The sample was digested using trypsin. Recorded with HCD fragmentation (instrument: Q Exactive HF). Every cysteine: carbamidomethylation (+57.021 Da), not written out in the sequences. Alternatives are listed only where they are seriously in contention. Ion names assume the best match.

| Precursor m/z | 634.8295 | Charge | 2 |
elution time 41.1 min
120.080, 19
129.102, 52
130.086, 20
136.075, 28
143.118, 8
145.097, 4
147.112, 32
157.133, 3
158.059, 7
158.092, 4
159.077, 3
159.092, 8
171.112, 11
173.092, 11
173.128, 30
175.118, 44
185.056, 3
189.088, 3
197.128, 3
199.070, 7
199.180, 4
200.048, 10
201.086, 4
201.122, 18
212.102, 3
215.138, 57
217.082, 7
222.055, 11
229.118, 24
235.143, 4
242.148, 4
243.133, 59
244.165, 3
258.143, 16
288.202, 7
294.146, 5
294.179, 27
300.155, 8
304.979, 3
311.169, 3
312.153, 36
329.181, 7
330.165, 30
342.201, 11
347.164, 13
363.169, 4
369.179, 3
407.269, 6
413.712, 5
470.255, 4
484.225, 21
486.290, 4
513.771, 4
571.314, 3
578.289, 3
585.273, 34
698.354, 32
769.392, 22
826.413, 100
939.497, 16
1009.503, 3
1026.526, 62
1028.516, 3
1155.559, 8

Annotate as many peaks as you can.
143.118 → internal-LG-CO
158.092 → y1-NH3
171.112 → internal-LG
173.128 → internal-SL-CO
175.118 → y1
189.088 → internal-ES-CO
199.070 → internal-ES-H2O
201.122 → internal-SL
215.138 → a2
217.082 → internal-ES
242.148 → internal-LGA
243.133 → b2
258.143 → internal-SLG
312.153 → b3-H2O
329.181 → internal-SLGA
330.165 → b3
347.164 → y3
413.712 → y8^2+
470.255 → y9^2+
484.225 → y4
513.771 → y10^2+
578.289 → y11^2+
585.273 → y5
698.354 → y6
769.392 → y7
826.413 → y8
939.497 → y9
1009.503 → y10-NH3
1026.526 → y10
1155.559 → y11

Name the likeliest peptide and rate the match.
LESLGALTHGDR
Chance of being right: 99%

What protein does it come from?
Protein strawberry notch homolog 2 (Sbno2, Q7TNB8), residues 867 to 878.

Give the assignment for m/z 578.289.
The identity of the m/z 578.289 peak is y11^2+: the last 11 residues (ESLGALTHGDR), charge 2+.